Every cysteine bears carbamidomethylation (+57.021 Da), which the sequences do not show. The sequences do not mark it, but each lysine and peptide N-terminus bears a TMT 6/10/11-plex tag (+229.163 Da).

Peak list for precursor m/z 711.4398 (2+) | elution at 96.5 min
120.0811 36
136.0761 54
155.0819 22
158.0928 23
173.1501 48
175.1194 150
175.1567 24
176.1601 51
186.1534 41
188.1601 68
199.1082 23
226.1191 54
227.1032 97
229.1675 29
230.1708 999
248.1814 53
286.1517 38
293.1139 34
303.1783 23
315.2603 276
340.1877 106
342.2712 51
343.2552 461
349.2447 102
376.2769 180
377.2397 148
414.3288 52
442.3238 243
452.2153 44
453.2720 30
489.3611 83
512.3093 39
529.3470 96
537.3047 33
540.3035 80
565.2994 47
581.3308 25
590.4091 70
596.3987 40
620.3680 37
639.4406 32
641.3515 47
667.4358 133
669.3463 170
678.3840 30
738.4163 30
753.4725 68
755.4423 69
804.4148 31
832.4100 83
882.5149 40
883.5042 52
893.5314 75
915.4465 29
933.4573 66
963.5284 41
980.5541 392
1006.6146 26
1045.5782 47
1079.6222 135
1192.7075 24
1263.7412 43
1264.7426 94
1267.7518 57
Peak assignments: y1 +R = 175.1194; y2 +Q = 303.1783; y4 +LL = 529.3470; y6 +PE = 755.4423; y8 +GA = 883.5042; y9 +P = 980.5541; y10 +V = 1079.6222; b1 +I = 343.2552; b2 +V = 442.3238; b4 +PG = 596.3987; b5 +A = 667.4358; b7 +PE = 893.5314; b8 +L = 1006.6146; y1-NH3 = 158.0928; y2-NH3 = 286.1517; y6-NH3 = 738.4163; y9-NH3 = 963.5284; a1 = 315.2603; a2 = 414.3288; a5 = 639.4406; PG internal = 155.0819; PE-CO internal = 199.1082; PGA internal = 226.1191; PE internal = 227.1032; PEL internal = 340.1877; PGAPE internal = 452.2153; PELL internal = 453.2720; PGAPEL internal = 565.2994; PELLQ internal = 581.3308; tag ion = 230.1708
Peptide: IVPGAPELLQR
Conf.: 99%
Formula: C62[13C]4H113N16[15N]O17 | Calculated mass: 1420.8605 Da | Mass error: +3.2 ppm | Matched intensity: 65% | Backbone bonds with an ion: 9 of 10 | Taxon: Mus musculus | Measured neutral mass: 1420.865 Da | Residues the ladder does not order: P6-E7
Further peaks fit a co-eluting peptide: FYEYTLK, 2+, precursor 711.41. Ions: y1 = 376.2769; y2 = 489.3611; b2 = 540.3035; y3 = 590.4091; b3 = 669.3463; y4 = 753.4725; b4 = 832.4100; y5 = 882.5149; b5 = 933.4573; y6 = 1045.5782

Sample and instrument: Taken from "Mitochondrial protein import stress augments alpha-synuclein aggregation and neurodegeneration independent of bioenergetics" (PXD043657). The biological material was derived from Mus musculus. Conditions of this sample: material: spinal cord, Triton X-100 insoluble fraction; extract: 0.5% Triton X-100 insoluble fraction. Enzyme: trypsin. The peptides were measured on Orbitrap Fusion Lumos.